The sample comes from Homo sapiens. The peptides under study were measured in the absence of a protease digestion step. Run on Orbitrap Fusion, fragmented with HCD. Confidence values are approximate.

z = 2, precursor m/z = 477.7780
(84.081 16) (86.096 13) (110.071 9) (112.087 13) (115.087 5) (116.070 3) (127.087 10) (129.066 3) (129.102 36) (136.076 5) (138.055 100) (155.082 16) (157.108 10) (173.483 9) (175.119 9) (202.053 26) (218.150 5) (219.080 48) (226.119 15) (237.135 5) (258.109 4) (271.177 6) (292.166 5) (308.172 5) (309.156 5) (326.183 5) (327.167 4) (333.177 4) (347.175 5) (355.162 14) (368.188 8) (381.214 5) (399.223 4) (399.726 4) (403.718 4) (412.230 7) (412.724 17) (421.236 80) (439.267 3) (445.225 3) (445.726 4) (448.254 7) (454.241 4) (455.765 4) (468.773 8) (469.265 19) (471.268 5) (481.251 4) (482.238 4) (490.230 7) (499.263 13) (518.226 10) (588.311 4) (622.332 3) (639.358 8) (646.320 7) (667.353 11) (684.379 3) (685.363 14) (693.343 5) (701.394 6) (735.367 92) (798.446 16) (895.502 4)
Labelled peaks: 86.096 -> imm. L/I | 112.087 -> imm. R-NH3 | 237.135 -> b2-NH3 | 271.177 -> y2-NH3 | 399.726 -> y8^2 | 403.718 -> b8-NH3^2 | 412.230 -> b8^2 | 439.267 -> y4-NH3 | 468.773 -> precursor-H2O^2 | 469.265 -> precursor-NH3^2 | 471.268 -> a5 | 481.251 -> b5-H2O | 482.238 -> b5-NH3 | 499.263 -> b5 | 639.358 -> a7 | 667.353 -> b7 | 701.394 -> y7 | 798.446 -> y8
Putative peptide: RPSGTPARL
Probability: 0.99
Modified residues: none
Elemental formula: C40H71N15O12
Theoretical neutral mass: 953.5407 Da
Explained intensity: 18%
Bonds covered: 5 of 8
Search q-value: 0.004
Observed mass: 953.541 Da